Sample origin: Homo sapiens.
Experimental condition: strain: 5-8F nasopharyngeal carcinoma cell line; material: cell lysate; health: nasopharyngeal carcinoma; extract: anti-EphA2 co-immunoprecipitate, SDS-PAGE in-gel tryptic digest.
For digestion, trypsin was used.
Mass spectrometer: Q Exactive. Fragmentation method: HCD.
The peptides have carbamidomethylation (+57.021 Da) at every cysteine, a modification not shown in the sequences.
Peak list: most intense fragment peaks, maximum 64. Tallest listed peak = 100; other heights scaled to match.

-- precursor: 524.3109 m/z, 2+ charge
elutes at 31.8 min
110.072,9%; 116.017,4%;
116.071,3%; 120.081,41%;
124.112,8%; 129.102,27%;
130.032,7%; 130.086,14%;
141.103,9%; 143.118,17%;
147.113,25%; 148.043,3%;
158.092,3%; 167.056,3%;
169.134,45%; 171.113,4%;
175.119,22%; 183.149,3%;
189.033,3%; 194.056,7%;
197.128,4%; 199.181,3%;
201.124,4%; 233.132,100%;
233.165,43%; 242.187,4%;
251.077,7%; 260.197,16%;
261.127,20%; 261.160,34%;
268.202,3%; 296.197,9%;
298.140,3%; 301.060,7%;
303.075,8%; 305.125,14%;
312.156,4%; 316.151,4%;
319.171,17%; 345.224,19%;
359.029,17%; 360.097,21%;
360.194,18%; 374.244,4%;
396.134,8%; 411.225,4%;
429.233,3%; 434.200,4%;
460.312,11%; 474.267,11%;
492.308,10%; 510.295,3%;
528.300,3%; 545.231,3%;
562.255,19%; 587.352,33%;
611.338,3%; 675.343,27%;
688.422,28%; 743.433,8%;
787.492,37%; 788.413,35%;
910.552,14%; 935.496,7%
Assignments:
147.11 → y1+ +K
260.20 → y2+ +L
460.31 → y4+ +SL
688.42 → y6+ +VE
787.49 → y7+ +V
261.13 → b2+ +M(ox)I
360.19 → b3+ +V
675.34 → b6+ +VES
129.10 → y1-H2O+
130.09 → y1-NH3+
242.19 → y2-H2O+
197.13 → b2-CH4SO+
296.20 → b3-CH4SO+
611.34 → b6-CH4SO+
233.13 → a2+
492.31 → precursor-CH4SO++
298.14 → int(VES-H2O)
316.15 → int(VES)
429.23 → int(VESL)
Shortlist: {"M(ox)IVVESLLK": "near certain, 99%"}
Mods: oxidation on M1 | Matched intensity: 40% | Backbone bonds with an ion: 6 of 8 | Source protein: DNA excision repair protein ERCC-6 (ERCC6, Q03468) | Position in protein: 841-849 | Taxon: Homo sapiens | Precursor neutral mass: 1046.607 Da | Residues the ladder does not order: M1-I2, V4-E5